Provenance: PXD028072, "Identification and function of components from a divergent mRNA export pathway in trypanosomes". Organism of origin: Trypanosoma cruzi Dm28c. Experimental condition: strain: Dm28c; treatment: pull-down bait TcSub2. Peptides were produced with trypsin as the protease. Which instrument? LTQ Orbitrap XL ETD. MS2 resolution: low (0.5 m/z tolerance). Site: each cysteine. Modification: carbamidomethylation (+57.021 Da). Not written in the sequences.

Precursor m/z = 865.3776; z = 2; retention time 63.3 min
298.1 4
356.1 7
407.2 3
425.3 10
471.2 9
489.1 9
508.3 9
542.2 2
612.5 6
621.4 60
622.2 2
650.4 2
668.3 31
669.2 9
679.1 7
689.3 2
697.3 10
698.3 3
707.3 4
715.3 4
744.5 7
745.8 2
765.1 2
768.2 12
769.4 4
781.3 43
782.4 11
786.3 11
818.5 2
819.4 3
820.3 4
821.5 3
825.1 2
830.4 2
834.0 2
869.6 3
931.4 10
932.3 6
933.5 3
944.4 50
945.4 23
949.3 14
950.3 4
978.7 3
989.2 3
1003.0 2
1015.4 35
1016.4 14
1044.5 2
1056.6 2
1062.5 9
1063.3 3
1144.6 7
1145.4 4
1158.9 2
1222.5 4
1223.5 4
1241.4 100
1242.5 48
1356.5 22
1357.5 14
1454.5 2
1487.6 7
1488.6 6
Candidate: ELMDPEAYLCTMEK
Estimated confidence: secure, 99%
PTMs: only the fixed ones; Formula: C73H116N16O26S3; Precursor mass error: -0.1 ppm; Explained intensity: 87%; From protein: Aminoglycoside phosphotransferase domain-containing protein (TCDM_08893, V5BFW1); Taxon: Trypanosoma cruzi; Order taken from the database: E1-L2, E13-K14
Ions assigned: 356.1 -> b3-H2O, 407.2 -> y3, 471.2 -> b4-H2O, 489.1 -> b4, 508.3 -> y4 or y8++, 621.4 -> y10++, 668.3 -> y5, 669.2 -> y5 13C, 697.3 -> b6-H2O, 698.3 -> b6-H2O 13C, 715.3 -> b6, 768.2 -> b7-H2O, 769.4 -> b7-H2O 13C, 781.3 -> y6, 782.4 -> y6 13C, 786.3 -> b7, 931.4 -> b8-H2O, 932.3 -> b8-H2O 13C, 944.4 -> y7, 945.4 -> y7 13C, 949.3 -> b8, 950.3 -> b8 13C, 1015.4 -> y8, 1016.4 -> y8 13C, 1044.5 -> b9-H2O, 1062.5 -> b9, 1063.3 -> b9 13C, 1144.6 -> y9, 1145.4 -> y9 13C, 1222.5 -> b10, 1223.5 -> y10-H2O, 1241.4 -> y10, 1242.5 -> y10 13C, 1356.5 -> y11, 1357.5 -> y11 13C, 1454.5 -> b12, 1487.6 -> y12, 1488.6 -> y12 13C